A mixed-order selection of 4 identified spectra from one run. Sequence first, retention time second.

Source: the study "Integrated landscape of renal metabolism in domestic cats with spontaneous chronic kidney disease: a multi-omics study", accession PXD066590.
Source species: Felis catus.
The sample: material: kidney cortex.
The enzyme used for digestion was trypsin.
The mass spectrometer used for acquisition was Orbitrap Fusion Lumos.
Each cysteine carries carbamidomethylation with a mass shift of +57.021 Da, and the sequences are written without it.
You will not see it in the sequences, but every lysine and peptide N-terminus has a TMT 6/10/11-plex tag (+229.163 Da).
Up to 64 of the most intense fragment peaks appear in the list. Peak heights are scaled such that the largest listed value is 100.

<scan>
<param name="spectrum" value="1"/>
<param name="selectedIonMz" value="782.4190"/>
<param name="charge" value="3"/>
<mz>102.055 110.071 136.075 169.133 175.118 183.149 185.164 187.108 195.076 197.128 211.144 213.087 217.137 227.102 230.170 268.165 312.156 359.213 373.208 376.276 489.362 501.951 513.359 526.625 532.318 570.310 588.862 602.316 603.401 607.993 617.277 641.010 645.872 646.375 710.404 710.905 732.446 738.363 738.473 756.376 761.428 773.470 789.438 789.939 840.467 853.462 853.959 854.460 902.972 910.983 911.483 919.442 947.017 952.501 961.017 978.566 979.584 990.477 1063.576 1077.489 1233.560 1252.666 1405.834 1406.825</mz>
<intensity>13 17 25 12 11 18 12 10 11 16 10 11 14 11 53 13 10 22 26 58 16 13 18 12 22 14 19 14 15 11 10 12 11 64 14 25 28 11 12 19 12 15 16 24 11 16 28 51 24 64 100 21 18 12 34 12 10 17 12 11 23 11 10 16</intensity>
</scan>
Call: EFYSYANEPVAIENLK - 0.99
Marked peaks:
  376.276 y1
  489.362 y2
  603.401 y3
  732.446 y4
  359.213 b1
  756.376 b4
  919.442 b5
  990.477 b6
  1233.560 b8
  911.483 y14-H2O^2
  738.363 b4-H2O
  268.165 internal PVA
  102.055 imm(E)
  136.075 imm(Y)
  230.170 whole tag
Recorded at 136.4 min

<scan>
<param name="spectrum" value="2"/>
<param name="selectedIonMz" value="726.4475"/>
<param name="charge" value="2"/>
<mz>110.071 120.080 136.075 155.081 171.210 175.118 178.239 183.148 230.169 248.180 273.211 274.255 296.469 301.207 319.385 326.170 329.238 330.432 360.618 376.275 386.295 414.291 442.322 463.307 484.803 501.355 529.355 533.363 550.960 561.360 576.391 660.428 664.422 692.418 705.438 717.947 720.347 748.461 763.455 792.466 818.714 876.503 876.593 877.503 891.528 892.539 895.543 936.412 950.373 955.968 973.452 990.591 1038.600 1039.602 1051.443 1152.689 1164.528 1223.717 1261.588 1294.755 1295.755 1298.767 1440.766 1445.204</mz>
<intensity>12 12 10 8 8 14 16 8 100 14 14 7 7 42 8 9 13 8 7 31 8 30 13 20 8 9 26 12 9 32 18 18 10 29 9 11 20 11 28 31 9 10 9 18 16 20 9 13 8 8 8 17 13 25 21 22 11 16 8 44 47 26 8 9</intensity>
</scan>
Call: ALFVSELSK - 0.99
Marked peaks:
  376.275 y1
  463.307 y2
  576.391 y3
  705.438 y4
  792.466 y5
  891.528 y6
  1038.600 y7
  301.207 b1
  414.291 b2
  561.360 b3
  660.428 b4
  876.503 b6
  273.211 a1
  386.295 a2
  533.363 a3
  120.080 imm(F)
  230.169 whole tag
Recorded at 121.9 min

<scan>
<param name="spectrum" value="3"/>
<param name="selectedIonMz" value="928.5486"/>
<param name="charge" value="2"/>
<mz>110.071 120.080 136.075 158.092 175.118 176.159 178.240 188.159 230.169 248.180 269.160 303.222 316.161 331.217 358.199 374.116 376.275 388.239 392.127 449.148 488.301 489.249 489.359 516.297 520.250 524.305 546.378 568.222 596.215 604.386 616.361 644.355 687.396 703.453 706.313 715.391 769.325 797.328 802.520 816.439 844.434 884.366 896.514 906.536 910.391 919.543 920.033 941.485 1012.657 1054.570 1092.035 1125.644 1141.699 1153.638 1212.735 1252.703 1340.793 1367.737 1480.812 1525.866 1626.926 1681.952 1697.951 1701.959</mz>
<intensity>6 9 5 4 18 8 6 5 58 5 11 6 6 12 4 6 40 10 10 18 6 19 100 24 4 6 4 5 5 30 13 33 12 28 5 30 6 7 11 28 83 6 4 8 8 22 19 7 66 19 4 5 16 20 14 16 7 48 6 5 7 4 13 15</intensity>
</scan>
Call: TGQQAEPLVVDLK - 0.99
Marked peaks:
  376.275 y1
  489.359 y2
  604.386 y3
  703.453 y4
  802.520 y5
  1012.657 y7
  1141.699 y8
  1212.735 y9
  1340.793 y10
  1525.866 y12
  331.217 b1
  388.239 b2
  516.297 b3
  644.355 b4
  715.391 b5
  844.434 b6
  941.485 b7
  1054.570 b8
  1153.638 b9
  1252.703 b10
  1367.737 b11
  1480.812 b12
  303.222 a1
  488.301 a3
  616.361 a4
  687.396 a5
  816.439 a6
  1125.644 a9
  919.543 precursor-H2O^2
  920.033 precursor-NH3^2
  524.305 internal PLVVD
  230.169 whole tag
Recorded at 109.6 min

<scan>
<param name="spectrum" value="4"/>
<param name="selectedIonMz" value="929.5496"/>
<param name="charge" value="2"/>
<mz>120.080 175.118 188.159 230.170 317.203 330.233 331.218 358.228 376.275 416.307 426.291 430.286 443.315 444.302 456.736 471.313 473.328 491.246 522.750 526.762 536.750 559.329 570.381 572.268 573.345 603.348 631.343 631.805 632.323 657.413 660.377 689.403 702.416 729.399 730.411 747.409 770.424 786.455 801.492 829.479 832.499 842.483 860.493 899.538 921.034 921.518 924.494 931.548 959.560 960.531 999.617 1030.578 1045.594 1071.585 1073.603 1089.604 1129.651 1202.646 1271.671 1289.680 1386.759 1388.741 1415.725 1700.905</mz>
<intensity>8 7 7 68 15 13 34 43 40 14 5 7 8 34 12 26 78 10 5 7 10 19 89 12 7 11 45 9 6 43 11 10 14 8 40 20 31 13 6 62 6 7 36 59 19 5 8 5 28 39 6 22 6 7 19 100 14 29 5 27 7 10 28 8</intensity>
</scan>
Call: SLETSLVPLSEPK - 0.99
Marked peaks:
  376.275 y1
  473.328 y2
  689.403 y4
  899.538 y6
  317.203 b1
  430.286 b2
  559.329 b3
  660.377 b4
  747.409 b5
  860.493 b6
  959.560 b7
  729.399 b5-H2O
  842.483 b6-H2O
  832.499 a6
  921.034 precursor-NH3^2
  230.170 whole tag
Recorded at 124.0 min